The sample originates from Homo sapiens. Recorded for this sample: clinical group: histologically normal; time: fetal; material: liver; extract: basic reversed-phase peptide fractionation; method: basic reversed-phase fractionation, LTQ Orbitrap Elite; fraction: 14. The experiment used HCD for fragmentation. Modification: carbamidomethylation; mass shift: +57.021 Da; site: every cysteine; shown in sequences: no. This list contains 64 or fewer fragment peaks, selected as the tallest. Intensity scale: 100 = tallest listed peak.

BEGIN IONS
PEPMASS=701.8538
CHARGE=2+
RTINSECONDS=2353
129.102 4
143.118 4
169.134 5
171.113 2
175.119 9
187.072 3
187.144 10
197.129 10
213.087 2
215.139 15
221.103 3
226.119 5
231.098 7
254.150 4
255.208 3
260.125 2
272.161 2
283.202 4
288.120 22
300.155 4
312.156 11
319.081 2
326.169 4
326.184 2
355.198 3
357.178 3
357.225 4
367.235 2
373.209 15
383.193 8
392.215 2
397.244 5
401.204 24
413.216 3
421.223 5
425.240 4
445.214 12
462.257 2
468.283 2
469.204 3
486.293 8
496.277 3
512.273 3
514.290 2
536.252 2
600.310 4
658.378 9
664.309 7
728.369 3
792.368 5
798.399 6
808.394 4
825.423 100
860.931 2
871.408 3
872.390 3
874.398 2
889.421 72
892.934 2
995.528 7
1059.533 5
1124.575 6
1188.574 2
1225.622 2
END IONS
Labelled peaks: 175.12 (y1); 421.22 (y3); 536.25 (y4); 664.31 (y5); 792.37 (y6); 889.42 (y7); 445.21 (y7^2+); 1059.53 (y9); 1188.57 (y10); 215.14 (b2); 401.20 (b4); 514.29 (b5); 357.23 (y3-CH4SO); 600.31 (y5-CH4SO); 728.37 (y6-CH4SO); 825.42 (y7-CH4SO); 871.41 (y7-H2O); 872.39 (y7-NH3); 413.22 (y7-CH4SO^2+); 995.53 (y9-CH4SO); 1124.58 (y10-CH4SO); 1225.62 (y11-CH4SO); 197.13 (b2-H2O); 326.17 (b3-H2O); 383.19 (b4-H2O); 496.28 (b5-H2O); 187.14 (a2); 373.21 (a4); 486.29 (a5); 143.12 (int. GI-CO); 171.11 (int. GI); 187.07 (int. EG); 213.09 (int. TE-H2O); 226.12 (int. PQ); 231.10 (int. TE); 288.12 (int. TEG); 300.16 (int. EGI); 469.20 (int. PQQD)
Top candidate: ITEGIPQQDM(ox)VR
ID confidence: confident, 99%
Theoretical neutral mass: 1401.6922 Da | Mass error: +0.6 ppm | Matched intensity: 81% | From protein: Succinate--CoA ligase [ADP/GDP-forming] subunit alpha, mitochondrial (SUCLG1, P53597) | Location: 143-154 | Order not fixed by the main ion series: I1-T2, M10-V11